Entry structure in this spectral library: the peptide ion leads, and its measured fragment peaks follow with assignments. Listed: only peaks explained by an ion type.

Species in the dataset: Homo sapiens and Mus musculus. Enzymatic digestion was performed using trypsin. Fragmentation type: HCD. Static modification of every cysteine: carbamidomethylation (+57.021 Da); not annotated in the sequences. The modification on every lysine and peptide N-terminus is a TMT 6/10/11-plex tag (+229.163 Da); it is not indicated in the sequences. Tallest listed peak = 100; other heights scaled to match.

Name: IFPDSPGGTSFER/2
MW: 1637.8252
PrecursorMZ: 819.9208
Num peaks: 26
120.080 5 imm(F)
158.092 3 y1-NH3
175.118 24 y1
213.087 3 internal PD
230.170 100 tag ion
287.134 3 y2-NH3
300.117 3 internal PDS
313.151 3 internal PGGT
315.259 43 a1
343.254 70 b1
462.328 11 a2
490.322 36 b2
696.328 4 y6
702.401 30 b4
753.351 5 y7
771.427 3 b5-H2O
789.431 12 b5
810.912 5 precursor-H2O(2+)
850.402 15 y8
919.425 8 y9-H2O
937.433 76 y9
1035.433 3 y10-NH3
1052.466 6 y10
1131.494 3 y11-H2O
1149.513 39 y11
1296.578 27 y12
Estimated confidence: confident, 99%